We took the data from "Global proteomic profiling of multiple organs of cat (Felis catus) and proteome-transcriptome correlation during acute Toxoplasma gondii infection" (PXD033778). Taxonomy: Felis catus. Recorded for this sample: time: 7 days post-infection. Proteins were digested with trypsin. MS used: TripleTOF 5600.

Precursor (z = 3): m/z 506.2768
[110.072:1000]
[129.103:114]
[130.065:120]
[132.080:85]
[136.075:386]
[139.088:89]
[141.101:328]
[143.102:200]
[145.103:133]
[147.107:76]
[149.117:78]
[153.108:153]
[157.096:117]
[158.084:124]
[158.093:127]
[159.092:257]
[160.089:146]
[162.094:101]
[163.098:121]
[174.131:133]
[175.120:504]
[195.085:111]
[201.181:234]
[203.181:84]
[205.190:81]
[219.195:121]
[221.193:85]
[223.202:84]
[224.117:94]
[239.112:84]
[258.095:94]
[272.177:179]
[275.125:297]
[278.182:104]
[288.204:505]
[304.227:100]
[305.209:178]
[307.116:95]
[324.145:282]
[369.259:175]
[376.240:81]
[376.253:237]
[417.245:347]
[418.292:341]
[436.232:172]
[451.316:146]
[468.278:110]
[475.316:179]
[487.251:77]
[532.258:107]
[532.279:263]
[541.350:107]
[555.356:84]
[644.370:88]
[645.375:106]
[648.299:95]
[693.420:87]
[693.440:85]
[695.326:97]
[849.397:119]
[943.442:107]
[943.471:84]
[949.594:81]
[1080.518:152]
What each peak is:
y1	175.120
y3	436.232
y7	849.397
b1	418.292
b2	555.356
b2++	278.182
y1-NH3	158.093
Imm-H	110.072
Top candidate: (+304.21)-LHLNSPDNFR - 0.98
Intensity explained: 23%
Organism: Felis catus
Order taken from the database: N4-D7, N8-F9